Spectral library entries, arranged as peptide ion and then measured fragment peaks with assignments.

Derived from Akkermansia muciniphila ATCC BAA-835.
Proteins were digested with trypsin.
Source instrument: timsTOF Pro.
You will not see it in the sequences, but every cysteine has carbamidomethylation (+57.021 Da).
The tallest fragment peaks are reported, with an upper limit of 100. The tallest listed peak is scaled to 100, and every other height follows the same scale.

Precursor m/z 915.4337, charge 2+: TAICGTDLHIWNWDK
364.153 = 1
448.218 = 1 <y3+>
562.260 = 3 <y4+>
719.295 = 2 <b7+>
748.337 = 4 <y5+>
829.389 = 3 <y13++>
861.424 = 1 <y6+>
969.447 = 1 <b9+>
998.480 = 1 <y7+>
1544.690 = 7 <y12+>
1657.771 = 5 <y13+>
1683.749 = 1 <b14+>
1811.843 = 4
1829.859 = 100 <p+>
Probability correct: 99%

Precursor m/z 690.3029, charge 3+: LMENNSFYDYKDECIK
217.138 = 7 <a2+>
233.095 = 2 <int(ME-CO)>
245.132 = 3 <b2+>
246.129 = 2
261.092 = 3 <int(ME)>
323.099 = 3
365.100 = 2
374.172 = 6 <b3+>
405.183 = 3
427.159 = 2
428.141 = 2
429.143 = 3
445.163 = 3
446.147 = 2
478.234 = 2 <y7++>
478.726 = 2
479.193 = 2
479.238 = 3
484.224 = 2
489.219 = 2
502.893 = 3
513.198 = 2 <int(SFYD)>
532.258 = 2
535.742 = 8 <y8++>
537.109 = 2
549.269 = 3 <y4+>
556.959 = 2
557.192 = 4
561.201 = 2
570.251 = 2 <int(YDYK)>
574.205 = 2
575.229 = 3
576.205 = 2
581.244 = 2
584.215 = 2
585.232 = 2 <b5-NH3+>
591.237 = 4
592.222 = 2
608.190 = 2
617.274 = 4 <y9++>
617.784 = 6
628.734 = 2
629.270 = 2
640.927 = 2
652.611 = 3 <y15+++>
652.930 = 4
652.954 = 2
664.289 = 2 <y5+>
669.957 = 3
675.965 = 4
678.258 = 3
681.818 = 2 <y10-H2O++>
682.207 = 2
682.277 = 2
683.985 = 3
684.630 = 2 <p-NH3+++>
684.971 = 8
685.011 = 2
723.268 = 2
725.324 = 3 <y11-H2O++>
737.286 = 2
741.273 = 2
755.309 = 4
769.298 = 2
784.298 = 2
788.321 = 2
791.812 = 2
792.387 = 5 <y6+>
797.337 = 2
801.018 = 3
811.016 = 2
821.842 = 3
826.847 = 2
839.354 = 2 <y13-H2O++>
848.358 = 3 <y13++>
848.870 = 25
853.849 = 4
872.856 = 3
872.959 = 2
877.367 = 2
879.984 = 2
886.345 = 2
895.359 = 2
902.881 = 17
904.372 = 3 <y14-NH3++>
913.849 = 3
919.367 = 2
937.486 = 3
941.400 = 2
955.463 = 8 <y7+>
983.889 = 2
1072.498 = 3
1467.647 = 10 <y11+>
1581.687 = 11 <y12+>
1771.698 = 7
1824.771 = 100 <y14+>
1938.786 = 22 <y15-NH3+>
1955.804 = 46 <y15+>
2033.837 = 9
2067.309 = 6
Probability correct: 99%

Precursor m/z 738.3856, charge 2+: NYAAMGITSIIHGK
233.095 = 2
250.118 = 35 <a2+>
251.145 = 2
261.089 = 6 <b2-NH3+>
274.124 = 2 <int(AAM)>
278.113 = 32 <b2+>
280.121 = 2
284.104 = 2
304.129 = 2
315.110 = 2
316.116 = 5
316.125 = 3
324.186 = 2
332.122 = 6 <b3-NH3+>
341.192 = 22 <y3+>
342.166 = 2
349.128 = 3
349.151 = 63 <b3+>
353.213 = 2
364.133 = 2
375.162 = 2
389.146 = 3
392.195 = 3 <a4+>
403.160 = 9 <b4-NH3+>
415.162 = 4
419.180 = 2
420.188 = 44 <b4+>
448.180 = 2
454.206 = 2
454.276 = 13 <y4+>
472.275 = 2
475.235 = 4
480.189 = 2
493.265 = 2
503.223 = 2
508.300 = 2
522.201 = 3
528.337 = 2
528.797 = 3 <y10++>
537.212 = 2
538.217 = 2
551.222 = 14 <b5+>
564.314 = 6 <y11++>
566.283 = 2
567.365 = 2 <y5+>
575.309 = 2
580.249 = 2
590.826 = 2 <y12-H2O++>
591.222 = 3 <b6-NH3+>
591.291 = 2
593.230 = 2
599.836 = 7 <y12++>
602.286 = 2
604.832 = 2
608.248 = 13 <b6+>
614.299 = 2
629.331 = 3
635.268 = 2
635.811 = 2
650.333 = 2
654.393 = 15 <y6+>
664.860 = 2
681.368 = 2 <y13++>
681.868 = 2 <y13++ 13C>
682.369 = 3 <y13++ 13C2>
691.843 = 2
696.432 = 2
704.309 = 4 <b7-NH3+>
713.858 = 2
715.173 = 2
715.384 = 2
721.338 = 5 <b7+>
721.869 = 4
722.328 = 4
722.419 = 8
727.362 = 2
727.380 = 2
755.437 = 44 <y7+>
780.430 = 2
787.438 = 3
794.378 = 2
822.380 = 5 <b8+>
853.459 = 5
868.522 = 18 <y8+>
892.408 = 3
907.542 = 2 <y9-H2O+>
925.544 = 42 <y9+>
929.492 = 3
1004.498 = 2
1056.559 = 5
1056.585 = 24 <y10+>
1117.578 = 2 <b11-H2O+>
1127.624 = 12 <y11+>
1128.610 = 6
1198.658 = 13
1198.662 = 21 <y12+>
1199.664 = 25 <y12+ 13C>
1371.705 = 5
1458.739 = 27
1475.762 = 100 <p+>
Probability correct: 99%